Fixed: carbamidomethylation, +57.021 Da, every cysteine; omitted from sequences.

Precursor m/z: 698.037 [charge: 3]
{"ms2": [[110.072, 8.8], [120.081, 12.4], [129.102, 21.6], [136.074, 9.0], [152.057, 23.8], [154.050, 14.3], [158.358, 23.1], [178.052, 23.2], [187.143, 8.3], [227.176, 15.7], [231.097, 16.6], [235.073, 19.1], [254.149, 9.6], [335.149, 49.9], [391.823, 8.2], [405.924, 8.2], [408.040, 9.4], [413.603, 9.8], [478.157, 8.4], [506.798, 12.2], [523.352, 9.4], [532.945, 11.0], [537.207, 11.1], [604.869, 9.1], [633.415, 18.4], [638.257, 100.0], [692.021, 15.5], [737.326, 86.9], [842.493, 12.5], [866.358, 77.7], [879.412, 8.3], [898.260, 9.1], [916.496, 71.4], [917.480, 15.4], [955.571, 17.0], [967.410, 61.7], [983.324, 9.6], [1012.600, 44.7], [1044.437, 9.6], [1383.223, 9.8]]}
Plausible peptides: {"LLTKESGLLGLTEVTSDCR": 0.99}
PTMs: only the fixed ones
Chemical formula: C88H154N24O32S
Calculated mass: 2091.0882 Da
Bonds covered: 10 of 18
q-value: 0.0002
Protein match: Acetate kinase (ackA, P0A6A5)
Protein positions: 269-287
Protein's organism: Escherichia coli
Observed mass: 2091.089 Da
Explained peaks: 227.176 b2+, 231.097 int(TE), 335.149 y2+, 506.798 b10++, 537.207 y4+, 604.869 b12-H2O++, 638.257 y5+, 692.021 prec-H2O+++, 737.326 y6+, 842.493 b8+, 866.358 y7+, 955.571 b9+, 967.410 y8+, 1012.600 b10+

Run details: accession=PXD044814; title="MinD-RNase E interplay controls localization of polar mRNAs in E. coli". Source species: Escherichia coli. Experimental condition: strain: chi1488 (minicell-producing); material: minicells (cell poles); extract: anti-GFP pull-down of MS2-GFP-bound RNA, on-bead tryptic digest. Enzymatic digestion was performed using trypsin. The peptides were measured on Q Exactive Plus. Multiply charged fragments may be listed at their singly charged m/z, since the data were charge-deconvoluted.